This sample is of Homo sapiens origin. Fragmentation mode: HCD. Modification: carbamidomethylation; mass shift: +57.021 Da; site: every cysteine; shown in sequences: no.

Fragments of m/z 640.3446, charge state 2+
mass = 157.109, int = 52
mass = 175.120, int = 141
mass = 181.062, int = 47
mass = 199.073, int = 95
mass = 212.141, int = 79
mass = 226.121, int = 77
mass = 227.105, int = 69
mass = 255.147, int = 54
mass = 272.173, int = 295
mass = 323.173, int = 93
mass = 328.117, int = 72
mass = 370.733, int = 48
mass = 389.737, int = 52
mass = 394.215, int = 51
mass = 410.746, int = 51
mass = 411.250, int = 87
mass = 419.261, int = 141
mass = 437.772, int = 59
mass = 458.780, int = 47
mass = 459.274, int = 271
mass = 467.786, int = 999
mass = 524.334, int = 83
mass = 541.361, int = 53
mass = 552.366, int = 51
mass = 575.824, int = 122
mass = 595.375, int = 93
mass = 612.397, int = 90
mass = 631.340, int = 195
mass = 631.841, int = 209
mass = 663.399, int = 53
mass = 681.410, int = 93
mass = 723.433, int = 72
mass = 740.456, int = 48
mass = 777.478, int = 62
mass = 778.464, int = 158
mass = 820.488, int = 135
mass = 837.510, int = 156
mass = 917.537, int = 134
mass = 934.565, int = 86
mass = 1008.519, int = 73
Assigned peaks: y1 at 175.120; y2 at 272.173; y4 at 541.361; y5 at 612.397; y6 at 740.456; y6 2+ at 370.733; y7 at 837.510; y7 2+ at 419.261; y8 at 934.565; y8 2+ at 467.786; y10 2+ at 575.824; b9 at 1008.519; y1-H2O at 157.109; y2-NH3 at 255.147; y3-NH3 at 411.250; y4-NH3 at 524.334; y5-NH3 at 595.375; y6-NH3 at 723.433; y7-NH3 at 820.488; y7-NH3 2+ at 410.746; y8-NH3 at 917.537; y8-NH3 2+ at 459.274; b2-H2O at 199.073; b3-H2O at 328.117; precursor-H2O 2+ at 631.340; int. PQ at 226.121; int. EP at 227.105; int. PPQ at 323.173; int. PPQALR at 663.399; precursor-H2O 2+ M+1 at 631.841
Assignment: ESEPPQALRPR
Assignment confidence: almost certain, 99%
PTMs: none
Elemental formula: C54H90N18O18
Intensity explained: 86%
Backbone bonds with an ion: 8 of 10